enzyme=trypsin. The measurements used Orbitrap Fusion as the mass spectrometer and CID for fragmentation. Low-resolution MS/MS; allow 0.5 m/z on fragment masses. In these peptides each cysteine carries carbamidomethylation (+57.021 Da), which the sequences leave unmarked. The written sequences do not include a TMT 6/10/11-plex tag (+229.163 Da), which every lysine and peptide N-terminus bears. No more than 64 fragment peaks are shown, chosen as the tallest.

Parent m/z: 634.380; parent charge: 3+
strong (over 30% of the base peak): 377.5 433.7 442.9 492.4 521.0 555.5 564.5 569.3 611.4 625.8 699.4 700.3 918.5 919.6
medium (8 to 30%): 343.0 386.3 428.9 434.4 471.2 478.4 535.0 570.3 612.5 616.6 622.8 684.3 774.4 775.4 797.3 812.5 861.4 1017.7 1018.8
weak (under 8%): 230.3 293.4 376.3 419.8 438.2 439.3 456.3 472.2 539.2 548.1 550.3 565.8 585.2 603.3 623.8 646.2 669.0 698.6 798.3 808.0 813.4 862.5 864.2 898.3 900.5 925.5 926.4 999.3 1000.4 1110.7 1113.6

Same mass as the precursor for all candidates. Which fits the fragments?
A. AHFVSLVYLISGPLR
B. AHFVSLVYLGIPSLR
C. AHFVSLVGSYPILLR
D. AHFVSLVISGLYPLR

Option C. b and y ions matched: 13 for A, 14 for B, 19 for C and 14 for D.

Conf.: confident
Peak assignments: 492.4: b7++, 442.9: b6++, 918.5: y8, 555.5: b9-H2O++, 611.4: y5, 521.0: b8++, 919.6: y8 isotope, 564.5: b9++, 386.3: b5++, 343.0: b4++, 861.4: y7, 612.5: y5 isotope, 774.4: y6, 1017.7: y9, 684.3: b4, 862.5: y7 isotope, 585.2: b3, 864.2: b14++, 900.5: y8-H2O, 438.2: b2, 565.8: y10++